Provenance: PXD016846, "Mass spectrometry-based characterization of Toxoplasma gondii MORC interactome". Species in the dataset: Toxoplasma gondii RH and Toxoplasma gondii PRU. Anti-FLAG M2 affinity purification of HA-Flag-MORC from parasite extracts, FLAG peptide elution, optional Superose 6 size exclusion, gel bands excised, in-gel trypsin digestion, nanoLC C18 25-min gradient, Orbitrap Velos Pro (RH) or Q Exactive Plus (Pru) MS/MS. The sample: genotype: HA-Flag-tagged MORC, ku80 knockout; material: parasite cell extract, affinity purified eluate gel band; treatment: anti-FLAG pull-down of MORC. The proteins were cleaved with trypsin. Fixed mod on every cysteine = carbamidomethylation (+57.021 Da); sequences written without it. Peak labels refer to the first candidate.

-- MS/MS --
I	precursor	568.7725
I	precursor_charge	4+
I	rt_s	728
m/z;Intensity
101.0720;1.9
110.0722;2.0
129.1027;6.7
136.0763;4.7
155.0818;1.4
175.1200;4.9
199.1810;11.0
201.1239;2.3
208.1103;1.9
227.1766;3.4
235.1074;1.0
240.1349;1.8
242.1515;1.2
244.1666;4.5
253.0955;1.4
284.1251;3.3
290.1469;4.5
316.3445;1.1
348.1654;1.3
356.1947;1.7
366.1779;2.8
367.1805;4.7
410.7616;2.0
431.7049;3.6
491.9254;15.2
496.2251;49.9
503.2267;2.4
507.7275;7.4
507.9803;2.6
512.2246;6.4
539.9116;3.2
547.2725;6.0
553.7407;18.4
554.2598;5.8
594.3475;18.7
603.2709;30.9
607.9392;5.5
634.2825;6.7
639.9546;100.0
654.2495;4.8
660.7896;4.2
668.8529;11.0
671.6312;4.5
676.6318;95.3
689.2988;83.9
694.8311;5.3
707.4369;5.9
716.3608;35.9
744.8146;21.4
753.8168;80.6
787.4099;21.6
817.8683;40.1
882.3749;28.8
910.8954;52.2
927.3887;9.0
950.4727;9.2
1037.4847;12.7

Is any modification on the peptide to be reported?
No, nothing to report.

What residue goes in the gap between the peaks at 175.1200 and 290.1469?
Here the gap is 115.0269, a match for aspartate (D) with its residue mass of 115.0269.

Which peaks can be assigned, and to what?
y1+ at 175.1200 | y2+ at 290.1469 | y6++ at 367.1805 | y7++ at 431.7049 | y8++ at 496.2251 | y9++ at 553.7407 | y10++ at 603.2709 | y11++ at 660.7896 | y12++ at 689.2988 | y13++ at 753.8168 | y14++ at 817.8683 | y15++ at 882.3749 | y16++ at 910.8954 | y17+++ at 639.9546 | b2+ at 227.1766 | y13-H2O++ at 744.8146 | a2+ at 199.1810 | internal PG at 155.0818 | internal LQ at 242.1515 | internal PGE at 284.1251 | Q immonium at 101.0720

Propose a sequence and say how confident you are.
LLQPGEKEGDVDEEASREDR
Posterior probability: 0.99
Not ruled out: none found

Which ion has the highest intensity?
The peak at m/z 639.9546 is assigned to y17+++, which represents the last 17 residues (PGEKEGDVDEEASREDR), charge 3+.

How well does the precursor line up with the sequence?
By calculation the m/z is 568.7727, which means an error of -0.3 ppm.

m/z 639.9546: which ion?
The signal at m/z 639.9546 is annotated y17+++: the last 17 residues (PGEKEGDVDEEASREDR), charge 3+.

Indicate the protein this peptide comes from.
High-temperature-induced dauer-formation protein (TGRH88_041970, A0A7J6K0Z7, Toxoplasma gondii), residues 175 to 194.